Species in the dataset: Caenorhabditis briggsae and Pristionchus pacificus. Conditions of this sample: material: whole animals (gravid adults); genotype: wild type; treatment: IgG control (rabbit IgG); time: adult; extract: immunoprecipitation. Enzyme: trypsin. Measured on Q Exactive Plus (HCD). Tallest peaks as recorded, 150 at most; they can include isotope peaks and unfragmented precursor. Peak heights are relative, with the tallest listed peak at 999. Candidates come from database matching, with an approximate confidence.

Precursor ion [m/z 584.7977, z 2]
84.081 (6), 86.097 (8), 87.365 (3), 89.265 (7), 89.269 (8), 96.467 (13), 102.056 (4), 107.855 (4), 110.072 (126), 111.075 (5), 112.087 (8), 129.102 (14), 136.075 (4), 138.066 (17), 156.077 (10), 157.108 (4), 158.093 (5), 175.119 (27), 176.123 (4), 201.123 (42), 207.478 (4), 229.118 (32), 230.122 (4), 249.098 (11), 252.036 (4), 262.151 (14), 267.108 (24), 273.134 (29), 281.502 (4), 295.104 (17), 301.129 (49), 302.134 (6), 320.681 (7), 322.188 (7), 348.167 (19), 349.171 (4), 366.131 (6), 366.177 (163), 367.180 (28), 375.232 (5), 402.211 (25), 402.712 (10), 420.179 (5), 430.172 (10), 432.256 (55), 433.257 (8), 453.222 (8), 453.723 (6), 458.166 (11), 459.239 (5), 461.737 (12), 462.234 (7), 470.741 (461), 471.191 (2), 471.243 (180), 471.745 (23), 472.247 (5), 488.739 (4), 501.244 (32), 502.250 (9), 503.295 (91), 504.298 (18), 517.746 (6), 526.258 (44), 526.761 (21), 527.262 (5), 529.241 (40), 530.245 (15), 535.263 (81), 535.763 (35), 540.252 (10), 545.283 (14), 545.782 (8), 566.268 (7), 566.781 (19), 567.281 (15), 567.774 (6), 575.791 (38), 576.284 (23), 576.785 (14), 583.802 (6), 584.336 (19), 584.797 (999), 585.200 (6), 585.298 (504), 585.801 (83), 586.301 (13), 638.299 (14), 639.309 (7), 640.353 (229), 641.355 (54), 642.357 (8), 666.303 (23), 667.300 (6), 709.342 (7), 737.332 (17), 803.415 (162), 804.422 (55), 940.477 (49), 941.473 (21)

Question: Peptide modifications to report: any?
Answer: Negative.

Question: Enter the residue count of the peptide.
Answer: Number of residues: 10.

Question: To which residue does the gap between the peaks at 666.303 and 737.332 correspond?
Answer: Subtraction gives 71.029, which matches the residue mass of alanine (A) (71.037).

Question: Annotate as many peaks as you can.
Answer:
  86.097 immonium L/I
  102.056 immonium E
  110.072 immonium H
  111.075 immonium H isotope
  112.087 immonium R-NH3
  136.075 immonium Y
  157.108 y1-H2O
  158.093 y1-NH3
  175.119 y1
  176.123 y1 isotope
  201.123 a2
  229.118 b2
  230.122 b2 isotope
  249.098 int(EH-H2O)
  262.151 y2
  267.108 int(EH)
  273.134 int(HY-CO)
  301.129 int(HY)
  302.134 int(HY) isotope
  320.681 y6^2
  348.167 b3-H2O
  349.171 b3-H2O isotope
  366.177 b3
  367.180 b3 isotope
  375.232 y3
  402.211 y7^2
  402.712 y7^2 isotope
  430.172 int(EHY)
  432.256 y4
  433.257 y4 isotope
  461.737 y8-H2O^2
  462.234 y8-H2O^2 isotope
  470.741 y8^2
  471.243 y8^2 isotope
  471.745 y8^2 2nd isotope
  472.247 y8^2 3rd isotope
  488.739 b9-H2O^2
  501.244 a4
  502.250 a4 isotope
  503.295 y5
  504.298 y5 isotope
  526.258 y9-H2O^2
  526.761 y9-H2O^2 isotope
  527.262 y9-H2O^2 2nd isotope
  529.241 b4
  530.245 b4 isotope
  535.263 y9^2
  535.763 y9^2 isotope
  575.791 prec-H2O^2
  576.284 prec-NH3^2
  576.785 prec-NH3^2 isotope
  584.797 prec^2
  585.298 prec^2 isotope
  585.801 prec^2 2nd isotope
  586.301 prec^2 3rd isotope
  640.353 y6
  641.355 y6 isotope
  642.357 y6 2nd isotope
  666.303 b5
  667.300 b5 isotope
  709.342 a6
  737.332 b6
  803.415 y7
  804.422 y7 isotope
  940.477 y8
  941.473 y8 isotope

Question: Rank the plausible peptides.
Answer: VEHYHAGLSR
Confidence: 0.99

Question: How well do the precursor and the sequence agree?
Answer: Theoretical m/z = 584.7965, thus error = +2.0 ppm.

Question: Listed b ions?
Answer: b2, b3, b4, b5 and b6.

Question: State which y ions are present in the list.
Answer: y1, y2, y3, y4, y5, y6, y7, y8 and y9.

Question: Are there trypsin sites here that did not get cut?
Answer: None were missed.